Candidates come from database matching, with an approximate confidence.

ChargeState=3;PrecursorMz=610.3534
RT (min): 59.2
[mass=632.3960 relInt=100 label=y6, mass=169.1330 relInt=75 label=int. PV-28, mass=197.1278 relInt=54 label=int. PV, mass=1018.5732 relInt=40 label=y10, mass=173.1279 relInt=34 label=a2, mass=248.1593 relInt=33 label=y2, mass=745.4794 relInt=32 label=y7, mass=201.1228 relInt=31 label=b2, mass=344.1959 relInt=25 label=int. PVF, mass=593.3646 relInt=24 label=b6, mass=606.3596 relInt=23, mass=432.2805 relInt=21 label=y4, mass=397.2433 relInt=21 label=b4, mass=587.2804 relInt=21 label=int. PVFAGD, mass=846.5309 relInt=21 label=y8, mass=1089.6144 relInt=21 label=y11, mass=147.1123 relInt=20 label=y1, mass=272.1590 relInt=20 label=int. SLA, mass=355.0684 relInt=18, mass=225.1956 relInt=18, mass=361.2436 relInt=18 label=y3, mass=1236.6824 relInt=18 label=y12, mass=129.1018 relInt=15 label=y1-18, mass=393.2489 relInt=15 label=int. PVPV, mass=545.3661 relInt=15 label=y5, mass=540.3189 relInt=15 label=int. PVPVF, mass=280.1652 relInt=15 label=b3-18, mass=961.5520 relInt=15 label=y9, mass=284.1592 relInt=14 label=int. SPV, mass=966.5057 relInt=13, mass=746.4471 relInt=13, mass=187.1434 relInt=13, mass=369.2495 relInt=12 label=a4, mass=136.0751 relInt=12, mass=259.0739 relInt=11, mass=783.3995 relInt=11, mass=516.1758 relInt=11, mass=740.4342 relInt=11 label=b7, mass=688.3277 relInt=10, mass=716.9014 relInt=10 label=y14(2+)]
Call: ISPVPVFAGDTISLAITK (0.99)
Molecular formula: C85H141N19O25; Error: +2.1 ppm; Share of listed intensity explained: 83%; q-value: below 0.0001; Observed mass: 1828.038 Da

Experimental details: Sample species: Canis lupus lupus. The sample: material: periodontal ligament stem cells. The sample was digested using trypsin. Source instrument: Q Exactive.